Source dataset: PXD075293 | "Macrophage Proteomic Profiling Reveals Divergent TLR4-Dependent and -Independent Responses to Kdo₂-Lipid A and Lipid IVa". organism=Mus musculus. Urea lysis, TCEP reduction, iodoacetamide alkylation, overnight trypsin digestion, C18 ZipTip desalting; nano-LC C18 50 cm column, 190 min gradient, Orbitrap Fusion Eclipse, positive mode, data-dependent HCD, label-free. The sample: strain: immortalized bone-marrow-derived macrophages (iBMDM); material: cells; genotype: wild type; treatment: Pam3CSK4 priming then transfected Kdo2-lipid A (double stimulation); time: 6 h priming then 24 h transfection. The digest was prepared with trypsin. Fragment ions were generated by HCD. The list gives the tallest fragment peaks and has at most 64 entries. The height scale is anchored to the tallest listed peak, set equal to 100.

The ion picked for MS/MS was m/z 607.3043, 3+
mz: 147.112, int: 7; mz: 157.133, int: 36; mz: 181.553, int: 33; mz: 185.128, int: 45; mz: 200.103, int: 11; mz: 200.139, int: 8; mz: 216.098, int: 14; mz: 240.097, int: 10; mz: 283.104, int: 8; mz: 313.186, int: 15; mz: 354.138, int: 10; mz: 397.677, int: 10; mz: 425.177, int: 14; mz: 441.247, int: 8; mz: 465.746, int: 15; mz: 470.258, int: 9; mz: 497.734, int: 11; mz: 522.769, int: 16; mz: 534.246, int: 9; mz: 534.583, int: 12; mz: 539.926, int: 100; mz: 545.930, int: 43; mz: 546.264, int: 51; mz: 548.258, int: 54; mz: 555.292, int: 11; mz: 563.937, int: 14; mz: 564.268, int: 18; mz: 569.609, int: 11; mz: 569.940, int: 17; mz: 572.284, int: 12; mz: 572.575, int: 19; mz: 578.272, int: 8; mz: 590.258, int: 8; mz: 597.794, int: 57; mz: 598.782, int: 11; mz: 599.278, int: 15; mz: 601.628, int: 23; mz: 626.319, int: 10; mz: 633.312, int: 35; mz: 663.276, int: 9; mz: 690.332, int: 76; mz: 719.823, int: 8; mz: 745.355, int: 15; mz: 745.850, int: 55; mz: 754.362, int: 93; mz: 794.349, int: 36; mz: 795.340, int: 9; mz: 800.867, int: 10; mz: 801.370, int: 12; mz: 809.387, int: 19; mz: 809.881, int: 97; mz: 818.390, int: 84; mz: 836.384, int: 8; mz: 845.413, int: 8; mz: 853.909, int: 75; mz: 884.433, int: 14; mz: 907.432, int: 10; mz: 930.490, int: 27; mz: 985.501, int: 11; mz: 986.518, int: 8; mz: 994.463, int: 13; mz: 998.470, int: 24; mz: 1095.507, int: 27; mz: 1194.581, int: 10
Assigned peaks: {"809.881": "y14-NH3++", "754.362": "y13++", "818.390": "y14++", "690.332": "y12++", "853.909": "y15++", "597.794": "y10++", "745.850": "y13-NH3++", "548.258": "y9++", "546.264": "y14+++ isotope", "185.128": "b2+", "545.930": "y14+++", "157.133": "a2+", "794.349": "y6+", "633.312": "y11++", "1095.507": "y9+", "601.628": "precursor-NH3+++", "809.387": "y14-H2O++", "569.940": "y15+++ isotope", "313.186": "b3+", "745.355": "y13-H2O++", "994.463": "y8+", "497.734": "y8++", "569.609": "y15+++", "555.292": "b5+", "200.103": "internal-AQ", "907.432": "y7+", "1194.581": "y10+", "397.677": "y6++", "626.319": "b6+", "578.272": "y4+", "441.247": "b4+"}
Peptide: LAQQNAVTSLSEDC[Carbamidomethyl]KR [0.99]
Calculated mass: 1818.8894 Da; Mass error: +0.9 ppm; Intensity explained: 68%; Organism: Mus musculus